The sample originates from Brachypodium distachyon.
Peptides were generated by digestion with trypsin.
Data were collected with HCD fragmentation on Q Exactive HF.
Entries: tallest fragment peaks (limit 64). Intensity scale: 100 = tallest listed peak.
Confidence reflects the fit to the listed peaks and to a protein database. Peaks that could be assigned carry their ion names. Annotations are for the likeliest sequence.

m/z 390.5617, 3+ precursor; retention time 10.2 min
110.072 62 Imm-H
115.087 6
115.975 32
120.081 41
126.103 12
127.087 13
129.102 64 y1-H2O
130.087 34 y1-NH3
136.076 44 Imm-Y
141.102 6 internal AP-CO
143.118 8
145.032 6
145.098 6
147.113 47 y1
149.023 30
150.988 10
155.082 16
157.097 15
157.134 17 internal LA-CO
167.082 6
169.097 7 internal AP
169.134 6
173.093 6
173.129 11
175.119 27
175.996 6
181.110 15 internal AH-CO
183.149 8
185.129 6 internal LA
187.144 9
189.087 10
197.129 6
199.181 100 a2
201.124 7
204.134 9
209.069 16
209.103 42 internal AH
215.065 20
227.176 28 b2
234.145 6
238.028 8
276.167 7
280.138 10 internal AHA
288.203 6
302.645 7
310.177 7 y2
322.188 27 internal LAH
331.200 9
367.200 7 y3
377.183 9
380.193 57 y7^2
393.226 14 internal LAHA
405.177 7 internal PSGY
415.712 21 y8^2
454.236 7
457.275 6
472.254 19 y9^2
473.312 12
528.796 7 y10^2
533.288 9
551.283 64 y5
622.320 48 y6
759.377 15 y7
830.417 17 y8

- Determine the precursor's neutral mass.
  Applying (m/z − 1.00728) × 3 yields 1168.663 Da.

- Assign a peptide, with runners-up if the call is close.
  {"IILAHAPSGYK": "99%"}

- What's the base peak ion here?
  That's a2 at m/z 199.181, in other words the first 2 residues (II), charge 1+, minus CO.

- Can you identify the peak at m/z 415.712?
  The signal at m/z 415.712 is annotated y8^2: the last 8 residues (AHAPSGYK), charge 2+.

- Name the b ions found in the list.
  b2.